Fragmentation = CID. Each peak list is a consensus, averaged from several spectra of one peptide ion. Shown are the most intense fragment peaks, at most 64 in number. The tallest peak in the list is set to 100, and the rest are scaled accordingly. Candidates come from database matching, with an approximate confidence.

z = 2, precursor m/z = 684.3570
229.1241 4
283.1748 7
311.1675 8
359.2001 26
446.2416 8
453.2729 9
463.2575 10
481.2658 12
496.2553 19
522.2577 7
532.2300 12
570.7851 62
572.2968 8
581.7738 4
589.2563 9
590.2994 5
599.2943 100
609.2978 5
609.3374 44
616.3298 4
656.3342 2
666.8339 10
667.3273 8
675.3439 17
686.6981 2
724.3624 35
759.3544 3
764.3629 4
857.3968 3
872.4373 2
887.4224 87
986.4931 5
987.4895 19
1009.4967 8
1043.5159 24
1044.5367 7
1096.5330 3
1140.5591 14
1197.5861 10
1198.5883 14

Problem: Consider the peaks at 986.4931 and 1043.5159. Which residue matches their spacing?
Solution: Between the peaks lies a gap of 57.0228, matching glycine (G), for which the residue mass is 57.0215.

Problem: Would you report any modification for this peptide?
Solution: No reportable modification.

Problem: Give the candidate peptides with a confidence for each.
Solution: GIGPGVYDIHSPR
Est. probability: 0.99
Also possible: nothing close

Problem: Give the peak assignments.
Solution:
359.20 y3
496.26 y4
609.34 y5
724.36 y6
887.42 y7
986.49 y8
1043.52 y9
522.26 y9 2+
1140.56 y10
570.79 y10 2+
1197.59 y11
599.29 y11 2+
481.27 b6
759.35 b8
872.44 b9
1009.50 b10
1096.53 b11
463.26 b6-H2O
453.27 a6
675.34 precursor-H2O 2+
311.17 int(GPGV)
532.23 int(PGVYD)
1044.54 y9 13C
1198.59 y11 13C

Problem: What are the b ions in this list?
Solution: b6, b8, b9, b10 and b11.

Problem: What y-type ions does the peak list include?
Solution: y3, y4, y5, y6, y7, y8, y9, y10 and y11.

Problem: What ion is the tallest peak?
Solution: Peak m/z 599.2943 -> y11 2+: the last 11 residues (GPGVYDIHSPR), charge 2+.